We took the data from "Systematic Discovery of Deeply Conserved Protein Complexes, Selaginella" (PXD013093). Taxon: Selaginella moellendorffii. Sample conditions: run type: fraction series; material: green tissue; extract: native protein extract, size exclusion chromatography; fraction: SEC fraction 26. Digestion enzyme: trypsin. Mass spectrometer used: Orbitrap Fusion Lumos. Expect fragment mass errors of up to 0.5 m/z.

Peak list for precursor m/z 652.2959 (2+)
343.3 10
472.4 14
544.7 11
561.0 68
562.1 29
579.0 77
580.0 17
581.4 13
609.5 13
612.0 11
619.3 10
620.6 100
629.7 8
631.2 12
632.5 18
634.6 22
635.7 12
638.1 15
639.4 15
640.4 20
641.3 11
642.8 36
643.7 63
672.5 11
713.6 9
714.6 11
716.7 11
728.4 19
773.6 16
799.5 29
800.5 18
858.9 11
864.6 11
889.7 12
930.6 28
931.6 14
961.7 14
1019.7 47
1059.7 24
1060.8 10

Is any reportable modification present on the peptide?
Yes. Reportable: oxidation on M6.

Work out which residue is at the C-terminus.
Arginine [R].

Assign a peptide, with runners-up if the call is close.
  FPEMAM[Oxidation]TYAAR (high, 99%)

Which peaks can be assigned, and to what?
579.0 is y10²⁺, 643.7 is parent-H2O²⁺, 799.5 is y7, 930.6 is y8, 1059.7 is y9, 728.4 is y6, 800.5 is y7+i, 931.6 is y8+i, 581.4 is y5, 1060.8 is y9+i

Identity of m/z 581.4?
The annotation at m/z 581.4 is y5, which stands for the last 5 residues (TYAAR), charge 1+.

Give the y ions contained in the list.
y5, y6, y7, y8, y9 and y10.